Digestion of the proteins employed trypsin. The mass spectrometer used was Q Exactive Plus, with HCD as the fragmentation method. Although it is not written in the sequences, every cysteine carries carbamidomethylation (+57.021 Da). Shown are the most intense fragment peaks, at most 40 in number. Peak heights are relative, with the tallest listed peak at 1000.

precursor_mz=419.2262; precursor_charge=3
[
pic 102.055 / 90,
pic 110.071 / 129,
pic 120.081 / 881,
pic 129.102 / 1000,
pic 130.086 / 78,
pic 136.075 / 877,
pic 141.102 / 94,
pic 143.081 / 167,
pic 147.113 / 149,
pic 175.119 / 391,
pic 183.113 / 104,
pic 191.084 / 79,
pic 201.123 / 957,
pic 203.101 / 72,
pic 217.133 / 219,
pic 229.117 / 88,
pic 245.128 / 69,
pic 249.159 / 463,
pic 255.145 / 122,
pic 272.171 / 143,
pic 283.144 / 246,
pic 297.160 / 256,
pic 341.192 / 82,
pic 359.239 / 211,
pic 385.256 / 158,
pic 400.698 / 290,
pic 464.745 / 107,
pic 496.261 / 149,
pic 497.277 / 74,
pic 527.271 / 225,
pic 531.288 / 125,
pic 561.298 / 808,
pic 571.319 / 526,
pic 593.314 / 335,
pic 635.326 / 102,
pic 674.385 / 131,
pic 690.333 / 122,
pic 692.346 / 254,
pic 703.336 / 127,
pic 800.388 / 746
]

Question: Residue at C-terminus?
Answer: The residue is arginine (R).

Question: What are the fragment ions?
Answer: 102.055 is Imm-E, 175.119 is y1+, 201.123 is a2+, 229.117 is b2+, 400.698 is y7++, 464.745 is y8++, 531.288 is y4+, 703.336 is y6+, 800.388 is y7+

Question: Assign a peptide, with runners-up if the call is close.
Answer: DLVKPGDENLR (prob. 0.99)